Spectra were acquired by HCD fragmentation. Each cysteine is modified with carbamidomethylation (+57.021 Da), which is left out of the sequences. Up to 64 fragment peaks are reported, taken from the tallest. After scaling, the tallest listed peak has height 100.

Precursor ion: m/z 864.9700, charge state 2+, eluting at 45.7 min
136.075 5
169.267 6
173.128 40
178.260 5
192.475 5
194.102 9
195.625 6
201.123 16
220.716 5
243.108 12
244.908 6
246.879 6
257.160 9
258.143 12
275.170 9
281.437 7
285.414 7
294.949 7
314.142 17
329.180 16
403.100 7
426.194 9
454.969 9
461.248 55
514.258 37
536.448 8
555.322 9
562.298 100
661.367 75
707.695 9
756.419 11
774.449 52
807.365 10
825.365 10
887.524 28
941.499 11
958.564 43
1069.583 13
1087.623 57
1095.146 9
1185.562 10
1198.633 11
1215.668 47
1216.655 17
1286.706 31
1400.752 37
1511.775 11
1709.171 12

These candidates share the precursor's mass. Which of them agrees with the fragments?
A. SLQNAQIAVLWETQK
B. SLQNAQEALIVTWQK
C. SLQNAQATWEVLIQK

The answer is B. Matched b and y ions stand at 8 for A, 14 for B and 8 for C.

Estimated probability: 90%
Ions assigned:
- y4, 562.30
- y5, 661.37
- y9, 1087.62
- y3, 461.25
- y6, 774.45
- y10, 1215.67
- y8, 958.56
- a2, 173.13
- b5, 514.26
- y12, 1400.75
- y11, 1286.71
- y7, 887.52
- int QNA, 314.14
- b2, 201.12
- b3, 329.18
- y9-H2O, 1069.58
- y2-NH3, 258.14
- int QN, 243.11
- y10-NH3, 1198.63
- y13-NH3, 1511.78
- b8-NH3, 825.37
- y2-H2O, 257.16
- y2, 275.17
- b4-NH3, 426.19